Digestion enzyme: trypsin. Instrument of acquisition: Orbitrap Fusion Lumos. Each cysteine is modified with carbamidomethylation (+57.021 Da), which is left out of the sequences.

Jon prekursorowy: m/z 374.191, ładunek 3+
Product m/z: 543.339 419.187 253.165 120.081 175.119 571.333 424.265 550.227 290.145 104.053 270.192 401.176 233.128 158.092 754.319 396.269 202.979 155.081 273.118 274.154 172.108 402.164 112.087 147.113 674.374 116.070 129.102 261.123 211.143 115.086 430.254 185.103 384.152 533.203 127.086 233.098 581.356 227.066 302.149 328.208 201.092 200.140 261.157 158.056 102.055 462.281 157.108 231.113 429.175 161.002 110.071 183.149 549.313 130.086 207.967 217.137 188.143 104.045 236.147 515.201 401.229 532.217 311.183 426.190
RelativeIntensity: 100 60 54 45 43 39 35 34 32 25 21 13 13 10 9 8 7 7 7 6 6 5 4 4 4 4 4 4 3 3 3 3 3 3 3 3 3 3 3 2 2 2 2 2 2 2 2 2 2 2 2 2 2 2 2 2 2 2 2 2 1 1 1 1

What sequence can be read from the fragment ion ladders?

Given a precursor m/z of 374.191 and a charge of 3+, the neutral mass equals 1119.551 Da.

y fragments, read from the C-terminus, starting with one water and one proton (19.018):
y1 175.119: +156.101 = R
y2 290.145: +115.026 = D
y3 419.187: +129.042 = E
y4 550.227: +131.040 = M
y6 754.319: +204.092 = a gap that fits F + G (order open)
MH+ exceeds the last y ion by 366.24, corresponding to a gap that this step does not resolve

b ions in order from the N-terminus, measured from a proton (1.007):
b2 270.192: +269.185 = a gap that fits L/I + R (order open)
b4 424.265: +154.073 = a gap that fits G + P (order open)
b5 571.333: +147.068 = F

Given the precursor mass, the b ion at 270.192 and the y ion at 754.319 break bonds that are 97.05 apart: P
Given the precursor mass, the b ion at 424.265 and the y ion at 754.319 break bonds that are 57.02 apart: G

So far the sequence reads <gap 269.185>PGFMEDR, with masses in place of the unread parts.

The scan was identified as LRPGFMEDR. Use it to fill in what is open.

269.185: LR, 269.185 by calculation
Whole peptide: calculated 1119.550 Da, measured 1119.551.

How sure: 99%
Identified fragments: 102.06 [imm E], 104.05 [imm M], 112.09 [imm R-NH3], 120.08 [imm F], 127.09 [b2-NH3++], 155.08 [internal PG], 157.11 [y1-H2O+], 158.09 [y1-NH3+], 175.12 [y1+], 201.09 [y3-H2O++], 253.17 [b2-NH3+], 270.19 [b2+], 273.12 [y2-NH3+], 290.15 [y2+], 302.15 [internal PGF], 311.18 [internal RPG], 396.27 [a4+], 401.18 [y3-H2O+], 402.16 [y3-NH3+], 419.19 [y3+], 424.27 [b4+], 426.19 [y7++], 532.22 [y4-H2O+], 533.20 [y4-NH3+], 543.34 [a5+], 550.23 [y4+], 571.33 [b5+], 754.32 [y6+]